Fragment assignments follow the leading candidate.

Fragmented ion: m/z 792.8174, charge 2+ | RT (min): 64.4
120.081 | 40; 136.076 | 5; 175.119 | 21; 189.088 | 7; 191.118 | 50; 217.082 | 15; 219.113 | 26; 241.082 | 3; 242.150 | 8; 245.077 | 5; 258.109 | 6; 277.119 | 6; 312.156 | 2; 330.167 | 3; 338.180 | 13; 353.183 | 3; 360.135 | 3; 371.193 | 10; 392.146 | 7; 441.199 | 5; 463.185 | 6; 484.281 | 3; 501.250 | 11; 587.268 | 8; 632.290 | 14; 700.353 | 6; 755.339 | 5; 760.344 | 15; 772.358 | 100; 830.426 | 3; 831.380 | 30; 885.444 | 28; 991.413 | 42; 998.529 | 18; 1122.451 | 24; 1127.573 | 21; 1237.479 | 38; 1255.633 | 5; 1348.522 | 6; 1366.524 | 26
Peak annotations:
y1 +R: 175.119
y2 +Y: 338.180
y3 +Y: 501.250
y4 +M: 632.290
y5 +Q: 760.344
y6 +A: 831.380
y7 +C[+57.0215]: 991.413
y8 +M: 1122.451
y9 +D: 1237.479
y10 +E: 1366.524
b2 +AF: 219.113
b4 +ED: 463.185
y10-H2O: 1348.522
a2: 191.118
internal ED-CO: 217.082
internal ED: 245.077
internal FE: 277.119
internal C[+57.0215]AQ: 360.135
internal FED: 392.146
immonium F: 120.081
immonium Y: 136.076
Possible peptides:
* AFEDMC[+57.0215]AQMYYR - 99%
Calculated monoisotopic mass: 1583.6207 Da
Intensity explained: 62%
Backbone bonds with an ion: 10 of 11
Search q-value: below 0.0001
Precursor neutral mass: 1583.620 Da

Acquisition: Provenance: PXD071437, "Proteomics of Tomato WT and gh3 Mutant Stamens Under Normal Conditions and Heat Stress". The sample originates from Solanum lycopersicum. Sample details: strain: Micro-Tom; material: stamens from 10 mm floral buds. Digested with trypsin. Source instrument: Q Exactive.